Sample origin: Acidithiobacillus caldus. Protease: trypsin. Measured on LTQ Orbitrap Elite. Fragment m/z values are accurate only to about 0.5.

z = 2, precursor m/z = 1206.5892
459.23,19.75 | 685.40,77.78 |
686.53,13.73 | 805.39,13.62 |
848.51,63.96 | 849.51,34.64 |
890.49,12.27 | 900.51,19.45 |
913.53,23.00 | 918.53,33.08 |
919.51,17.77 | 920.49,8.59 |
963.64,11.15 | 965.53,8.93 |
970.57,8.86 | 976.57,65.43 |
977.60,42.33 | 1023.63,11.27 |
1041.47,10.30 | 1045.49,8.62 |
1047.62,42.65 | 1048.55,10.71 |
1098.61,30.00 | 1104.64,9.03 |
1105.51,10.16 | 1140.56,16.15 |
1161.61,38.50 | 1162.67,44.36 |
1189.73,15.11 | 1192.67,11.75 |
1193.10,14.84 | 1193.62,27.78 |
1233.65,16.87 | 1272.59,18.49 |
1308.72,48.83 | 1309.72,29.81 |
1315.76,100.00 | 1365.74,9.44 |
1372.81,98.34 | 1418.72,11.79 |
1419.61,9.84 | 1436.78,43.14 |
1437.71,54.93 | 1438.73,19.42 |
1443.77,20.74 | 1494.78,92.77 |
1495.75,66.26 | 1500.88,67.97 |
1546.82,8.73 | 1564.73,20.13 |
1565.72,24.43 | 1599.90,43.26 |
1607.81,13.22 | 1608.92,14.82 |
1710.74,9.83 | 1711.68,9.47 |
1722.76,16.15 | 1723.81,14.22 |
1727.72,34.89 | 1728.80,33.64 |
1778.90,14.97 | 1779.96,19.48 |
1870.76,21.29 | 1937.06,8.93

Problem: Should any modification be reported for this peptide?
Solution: None.

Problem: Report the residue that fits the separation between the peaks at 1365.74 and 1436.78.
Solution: The gap amounts to 71.04; the matching residue is alanine (A) at residue mass 71.04.

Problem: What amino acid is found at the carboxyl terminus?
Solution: Residue: lysine (K).

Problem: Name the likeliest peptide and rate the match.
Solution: AAATDIFDLGEFNAGAYPEAVAAK (confidence 99%)

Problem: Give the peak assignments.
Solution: y15 (1494.78) | y7 (685.40) | y15 isotope (1495.75) | y10 (976.57) | y8 (848.51) | y14 (1437.71) | y13 (1308.72) | b14 (1436.78) | y11 (1047.62) | y10 isotope (977.60) | y12 (1161.61) | b17 (1727.72) | y8 isotope (849.51) | b17 isotope (1728.80) | b9 (918.53) | y13 isotope (1309.72) | b16 isotope (1565.72) | b16 (1564.73) | y5 (459.23) | b9-H2O (900.51) | y14 isotope (1438.73) | y9 (919.51) | b12-H2O (1233.65) | y17 (1722.76) | y16 isotope (1608.92) | y17 isotope (1723.81) | y7 isotope (686.53) | b8 (805.39) | y16 (1607.81) | a9 (890.49) | b14-H2O (1418.72) | y11 isotope (1048.55) | b14-H2O isotope (1419.61) | b17-NH3 (1710.74) | b17-NH3 isotope (1711.68) | b13 (1365.74) | b11 (1104.64) | b16-H2O (1546.82) | y9 isotope (920.49)

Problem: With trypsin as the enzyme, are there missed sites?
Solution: No missed sites.

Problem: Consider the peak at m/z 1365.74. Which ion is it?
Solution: m/z 1365.74 is labelled b13, which refers to the first 13 residues (AAATDIFDLGEFN), charge 1+.

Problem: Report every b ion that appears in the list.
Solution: b8, b9, b11, b13, b14, b16 and b17.